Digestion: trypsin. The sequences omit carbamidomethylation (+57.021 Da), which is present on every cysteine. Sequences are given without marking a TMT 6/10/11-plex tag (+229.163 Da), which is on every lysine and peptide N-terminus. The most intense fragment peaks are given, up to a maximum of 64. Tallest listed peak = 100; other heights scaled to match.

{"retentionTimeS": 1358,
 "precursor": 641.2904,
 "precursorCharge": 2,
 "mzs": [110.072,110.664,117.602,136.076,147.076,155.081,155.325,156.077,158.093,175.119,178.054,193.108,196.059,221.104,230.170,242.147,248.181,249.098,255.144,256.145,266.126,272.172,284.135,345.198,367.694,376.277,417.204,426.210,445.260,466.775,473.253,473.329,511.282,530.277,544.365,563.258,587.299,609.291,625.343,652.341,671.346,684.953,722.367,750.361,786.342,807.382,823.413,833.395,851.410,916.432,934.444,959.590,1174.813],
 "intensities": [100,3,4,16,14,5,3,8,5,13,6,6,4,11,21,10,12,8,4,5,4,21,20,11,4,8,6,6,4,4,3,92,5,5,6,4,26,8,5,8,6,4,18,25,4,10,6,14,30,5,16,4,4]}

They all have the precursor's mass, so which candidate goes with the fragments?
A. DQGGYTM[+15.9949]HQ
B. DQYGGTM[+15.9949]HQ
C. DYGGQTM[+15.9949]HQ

A - DQGGYTM[+15.9949]HQ.

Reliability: 99%
Peak assignments: 147.076 y1, 284.135 y2, 345.198 b1, 473.253 b2, 530.277 b3, 587.299 b4, 750.361 b5, 851.410 b6, 266.126 y2-H2O, 833.395 b6-H2O, 934.444 b7-CH4SO, 445.260 a2, 722.367 a5, 823.413 a6, 609.291 precursor-CH4SO^2, 110.072 Imm-H, 136.076 Imm-Y, 230.170 cleaved tag